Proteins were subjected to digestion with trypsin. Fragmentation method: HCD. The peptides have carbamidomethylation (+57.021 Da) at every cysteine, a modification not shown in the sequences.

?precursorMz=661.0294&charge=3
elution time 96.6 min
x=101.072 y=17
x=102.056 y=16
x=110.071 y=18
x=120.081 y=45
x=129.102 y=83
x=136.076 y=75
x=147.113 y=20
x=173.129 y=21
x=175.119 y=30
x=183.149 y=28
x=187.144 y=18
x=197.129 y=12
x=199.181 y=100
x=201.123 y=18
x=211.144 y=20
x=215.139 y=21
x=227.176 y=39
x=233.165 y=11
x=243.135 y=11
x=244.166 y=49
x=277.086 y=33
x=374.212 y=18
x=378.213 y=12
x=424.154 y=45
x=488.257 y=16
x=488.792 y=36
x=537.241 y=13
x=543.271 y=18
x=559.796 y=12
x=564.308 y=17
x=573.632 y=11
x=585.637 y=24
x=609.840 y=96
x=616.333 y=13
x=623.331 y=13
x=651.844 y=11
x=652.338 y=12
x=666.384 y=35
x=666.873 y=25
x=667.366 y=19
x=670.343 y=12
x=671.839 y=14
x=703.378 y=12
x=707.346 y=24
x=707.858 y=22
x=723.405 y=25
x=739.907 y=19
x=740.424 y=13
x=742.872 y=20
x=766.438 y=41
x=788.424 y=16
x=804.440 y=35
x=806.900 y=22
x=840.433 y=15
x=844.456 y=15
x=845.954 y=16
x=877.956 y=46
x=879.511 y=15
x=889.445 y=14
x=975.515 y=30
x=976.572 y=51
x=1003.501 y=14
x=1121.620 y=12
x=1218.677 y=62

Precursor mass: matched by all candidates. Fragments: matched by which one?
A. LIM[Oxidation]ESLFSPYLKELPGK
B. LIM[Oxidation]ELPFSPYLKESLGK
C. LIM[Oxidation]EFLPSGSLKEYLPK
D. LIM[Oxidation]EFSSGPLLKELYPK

Answer: C
b and y ions matched to peaks: 7 for A, 8 for B, 11 for C and 9 for D.

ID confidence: 99%
Identified fragments: 102.06 [imm(E)], 120.08 [imm(F)], 129.10 [y1-H2O], 136.08 [imm(Y)], 147.11 [y1], 199.18 [a2], 227.18 [b2], 244.17 [y2], 374.21 [b3], 424.15 [int. M[Oxidation]EF], 537.24 [int. IM[Oxidation]EF], 585.64 [y15 3+], 609.84 [y11 2+], 623.33 [y16 3+], 666.38 [y12 2+], 666.87 [b12 2+], 804.44 [y14 2+], 845.95 [y15-CH4SO 2+], 877.96 [y15 2+], 1121.62 [y10], 1218.68 [y11]